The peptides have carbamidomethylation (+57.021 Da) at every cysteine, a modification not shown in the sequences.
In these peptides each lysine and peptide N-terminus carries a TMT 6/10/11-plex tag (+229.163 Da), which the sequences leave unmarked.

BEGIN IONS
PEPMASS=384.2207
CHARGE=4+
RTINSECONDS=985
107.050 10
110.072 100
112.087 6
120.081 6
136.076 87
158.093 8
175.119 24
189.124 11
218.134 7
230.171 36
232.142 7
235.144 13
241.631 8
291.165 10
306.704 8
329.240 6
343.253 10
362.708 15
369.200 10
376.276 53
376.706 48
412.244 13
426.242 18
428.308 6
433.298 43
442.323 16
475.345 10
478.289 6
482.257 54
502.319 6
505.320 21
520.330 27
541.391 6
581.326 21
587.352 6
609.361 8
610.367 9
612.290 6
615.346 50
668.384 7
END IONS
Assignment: TFHHVYSGK
ID confidence: 99%
PTMs: only the fixed ones; Formula: C66[13C]8H110N16[15N]2O17; Share of listed intensity explained: 60%; Measured neutral mass: 1532.854 Da; Residues whose order the peaks leave open: T1-F2
Marked peaks: H immonium = 110.072; F immonium = 120.081; Y immonium = 136.076; whole tag = 230.171; y(1) = 376.276; b(4)(2+) = 376.706; b(5)(2+) = 426.242; y(2) = 433.298; b(2) = 478.289; y(3)-H2O = 502.319; y(3) = 520.330; a(3) = 587.352; b(3) = 615.346

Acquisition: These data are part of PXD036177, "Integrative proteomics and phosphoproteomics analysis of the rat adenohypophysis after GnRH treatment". The specimen is from Rattus norvegicus. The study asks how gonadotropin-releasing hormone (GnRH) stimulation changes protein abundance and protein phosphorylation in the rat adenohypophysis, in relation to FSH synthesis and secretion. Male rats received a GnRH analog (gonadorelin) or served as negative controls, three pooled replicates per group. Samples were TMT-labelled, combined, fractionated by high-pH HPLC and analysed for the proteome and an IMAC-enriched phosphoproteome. The sample: material: adenohypophysis; multiplexed conditions: negative control and GnRH (gonadorelin) treated. Digested with trypsin. Mass spectrometer: Q Exactive HF. Fragmentation method: HCD.